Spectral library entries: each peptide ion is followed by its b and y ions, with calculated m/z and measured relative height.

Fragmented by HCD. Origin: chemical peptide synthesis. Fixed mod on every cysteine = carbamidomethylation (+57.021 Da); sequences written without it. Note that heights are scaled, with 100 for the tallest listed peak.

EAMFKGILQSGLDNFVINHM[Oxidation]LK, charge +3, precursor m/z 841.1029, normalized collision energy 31
771.42 = 100 [y6]
201.09 = 67 [b2]
870.49 = 61 [y7]
332.13 = 54 [b3]
658.33 = 51 [y5]
544.29 = 46 [y4]
777.40 = 35 [b7]
147.11 = 34 [y1]
1246.62 = 33 [y10]
1131.60 = 33 [y9]
1022.06 = 32 [y18++]
1017.55 = 29 [y8]
826.41 = 29 [b15++]
1018.54 = 27 [b9]
890.48 = 25 [b8]
752.88 = 25 [b14++]
386.21 = 24 [y6++]
407.23 = 22 [y3]
958.01 = 22 [y17++]
1162.59 = 19 [b11]
1504.75 = 18 [b14]
509.77 = 17 [b9++]
1095.59 = 16 [y19++]
623.82 = 15 [y10++]
752.38 = 14 [y13++]
664.31 = 14 [b6]
607.29 = 13 [b5]
566.30 = 13 [y9++]
708.87 = 13 [y12++]
872.96 = 12 [y15++]
260.20 = 12 [y2]
695.86 = 11 [b13++]

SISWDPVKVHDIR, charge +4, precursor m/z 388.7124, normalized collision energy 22
539.80 = 100 [y9++]
451.24 = 90 [y11+++]
482.29 = 88 [y8++]
288.20 = 37 [y2]
201.12 = 21 [b2]
321.86 = 18 [y8+++]
676.36 = 11 [y11++]
639.36 = 7 [y5]
422.23 = 7 [y10+++]
632.84 = 7 [y10++]
433.76 = 5 [y7++]
767.45 = 5 [y6]
403.23 = 4 [y3]
488.94 = 3 [y12+++]
270.65 = 2 [y4++]
360.20 = 2 [y9+++]
175.12 = 2 [y1]
320.18 = 1 [y5++]
866.52 = 1 [y7]
589.26 = 1 [b5]

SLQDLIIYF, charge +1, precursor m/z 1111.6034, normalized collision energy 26
670.38 = 100 [b6]
557.29 = 75 [b5]
783.46 = 35 [b7]
946.52 = 34 [b8]
444.21 = 30 [b4]
329.18 = 9 [b3]
329.15 = 5 [y2]

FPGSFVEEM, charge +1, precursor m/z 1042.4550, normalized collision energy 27
764.36 = 100 [b7]
635.32 = 99 [b6]
893.40 = 90 [b8]
895.39 = 88 [y8]
389.18 = 74 [b4]
536.25 = 66 [b5]
245.13 = 15 [b2]
302.15 = 12 [b3]
408.14 = 8 [y3]
150.06 = 7 [y1]
279.10 = 7 [y2]
507.21 = 7 [y4]

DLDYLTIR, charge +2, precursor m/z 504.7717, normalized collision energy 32
780.43 = 100 [y6]
665.40 = 54 [y5]
502.33 = 37 [y4]
229.12 = 31 [b2]
389.25 = 25 [y3]
344.15 = 22 [b3]
175.12 = 12 [y1]
288.20 = 5 [y2]
507.21 = 2 [b4]
333.20 = 1 [y5++]
893.51 = 1 [y7]
620.29 = 1 [b5]

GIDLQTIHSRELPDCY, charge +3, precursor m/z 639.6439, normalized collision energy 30
873.91 = 100 [y14++]
182.08 = 77 [y1]
554.19 = 60 [y4]
342.11 = 43 [y2]
171.11 = 40 [b2]
788.41 = 35 [b14++]
286.14 = 34 [b3]
682.37 = 28 [b12++]
868.43 = 26 [b15++]
1176.51 = 22 [y9]
816.40 = 22 [y13++]
625.83 = 20 [b11++]
759.85 = 13 [y12++]
1039.45 = 13 [y8]
965.51 = 10 [b9]
695.82 = 7 [y11++]
588.76 = 7 [y9++]
399.22 = 7 [b4]
1363.73 = 6 [b12]
1289.59 = 5 [y10]
1390.64 = 5 [y11]
878.47 = 5 [b8]
628.33 = 5 [b6]
561.31 = 3 [b10++]

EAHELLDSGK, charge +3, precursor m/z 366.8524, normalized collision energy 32
291.17 = 100 [y3]
406.19 = 96 [y4]
204.13 = 75 [y2]
147.11 = 65 [y1]
467.19 = 31 [b4]
338.15 = 27 [b3]
580.27 = 13 [b5]
519.28 = 12 [y5]
449.74 = 8 [y8++]
203.60 = 2 [y4++]
761.40 = 2 [y7]
146.09 = 2 [y3++]
632.36 = 1 [y6]
260.14 = 1 [y5++]
898.46 = 1 [y8]

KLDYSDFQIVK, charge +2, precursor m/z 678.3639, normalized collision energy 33
1114.54 = 100 [y9]
246.18 = 93 [y2]
147.11 = 83 [y1]
997.46 = 72 [b8]
722.34 = 60 [b6]
869.40 = 58 [b7]
1227.63 = 54 [y10]
999.51 = 45 [y8]
1110.55 = 43 [b9]
836.45 = 42 [y7]
357.21 = 41 [b3]
634.39 = 40 [y5]
359.27 = 34 [y3]
242.19 = 29 [b2]
487.32 = 18 [y4]
749.42 = 15 [y6]
520.28 = 12 [b4]
1209.61 = 11 [b10]
499.23 = 9 [b8++]
435.21 = 9 [b7++]
607.31 = 7 [b5]
555.78 = 2 [b9++]
361.67 = 2 [b6++]

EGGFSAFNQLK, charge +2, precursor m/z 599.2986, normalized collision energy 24
807.44 = 100 [y7]
649.37 = 67 [y5]
720.40 = 60 [y6]
502.30 = 30 [y4]
147.11 = 23 [y1]
260.20 = 13 [y2]
187.07 = 11 [b2]
1011.53 = 10 [y9]
244.09 = 10 [b3]
477.76 = 9 [y8++]
954.50 = 8 [y8]
388.26 = 7 [y3]
391.16 = 7 [b4]
534.78 = 5 [y10++]
1068.55 = 4 [y10]
478.19 = 3 [b5]
549.23 = 3 [b6]
506.27 = 3 [y9++]
696.30 = 3 [b7]
404.22 = 3 [y7++]
1051.48 = 2 [b10]

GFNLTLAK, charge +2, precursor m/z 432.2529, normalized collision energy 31
659.41 = 100 [y6]
432.28 = 73 [y4]
545.37 = 31 [y5]
218.15 = 29 [y2]
147.11 = 28 [y1]
205.10 = 22 [b2]
331.23 = 18 [y3]
319.14 = 14 [b3]

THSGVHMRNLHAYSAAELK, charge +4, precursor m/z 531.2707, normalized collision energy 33
239.11 = 100 [b2]
628.66 = 93 [y17+++]
260.20 = 89 [y2]
618.35 = 79 [y6]
147.11 = 73 [y1]
781.41 = 55 [y7]
567.29 = 46 [b10++]
852.45 = 39 [y8]
424.21 = 39 [b11+++]
635.81 = 38 [b11++]
447.89 = 31 [b12+++]
502.25 = 25 [b13+++]
671.33 = 25 [b12++]
831.90 = 20 [b15++]
867.42 = 19 [b16++]
510.74 = 18 [b9++]
554.94 = 15 [b15+++]
460.28 = 13 [y4]
674.34 = 13 [y18+++]
752.86 = 12 [b13++]
931.94 = 12 [b17++]
796.38 = 11 [b14++]
621.63 = 11 [b17+++]
599.65 = 11 [y16+++]
495.26 = 10 [y9++]
578.61 = 10 [b16+++]
547.62 = 8 [y14+++]
389.24 = 8 [y3]
326.15 = 7 [b3]
1133.56 = 5 [b10]
752.39 = 5 [y13++]
482.24 = 5 [b5]
820.92 = 5 [y14++]
391.21 = 4 [y7++]

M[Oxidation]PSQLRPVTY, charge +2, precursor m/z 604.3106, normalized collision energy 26
963.53 = 100 [y8]
283.13 = 77 [y2]
513.77 = 70 [b9++]
245.10 = 65 [b2]
876.49 = 62 [y7]
479.25 = 59 [y4]
635.35 = 55 [y5]
182.08 = 53 [y1]
748.44 = 52 [y6]
530.79 = 45 [y9++]
729.37 = 41 [b6]
925.49 = 41 [b8]
1060.58 = 40 [y9]
463.25 = 26 [b8++]
573.27 = 16 [b5]
1026.54 = 15 [b9]
460.19 = 14 [b4]
332.13 = 11 [b3]
482.27 = 8 [y8++]
413.72 = 5 [b7++]
365.19 = 4 [b6++]

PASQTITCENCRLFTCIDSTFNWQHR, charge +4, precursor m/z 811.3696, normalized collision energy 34
175.12 = 100 [y1]
169.10 = 89 [b2]
740.36 = 71 [y5]
887.43 = 53 [y6]
626.32 = 52 [y4]
1075.51 = 45 [y8]
312.18 = 43 [y2]
440.24 = 40 [y3]
256.13 = 31 [b3]
485.24 = 30 [b5]
1190.53 = 28 [y9]
988.47 = 26 [y7]
384.19 = 19 [b4]
766.35 = 16 [b13++]
444.22 = 16 [y6++]
598.32 = 13 [b6]

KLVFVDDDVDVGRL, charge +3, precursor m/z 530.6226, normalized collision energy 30
559.32 = 100 [y5]
932.47 = 50 [b8]
444.29 = 39 [y4]
345.22 = 35 [y3]
587.39 = 17 [b5]
341.25 = 13 [b3]
488.32 = 12 [b4]
658.39 = 10 [y6]
817.45 = 8 [b7]
702.42 = 7 [b6]
1146.57 = 6 [b10]
132.10 = 5 [y1]
773.42 = 4 [y7]
1031.54 = 3 [b9]
222.65 = 2 [y4++]
888.44 = 2 [y8]
242.19 = 2 [b2]
1003.47 = 2 [y9]
329.70 = 2 [y6++]
280.16 = 1 [y5++]
288.20 = 1 [y2]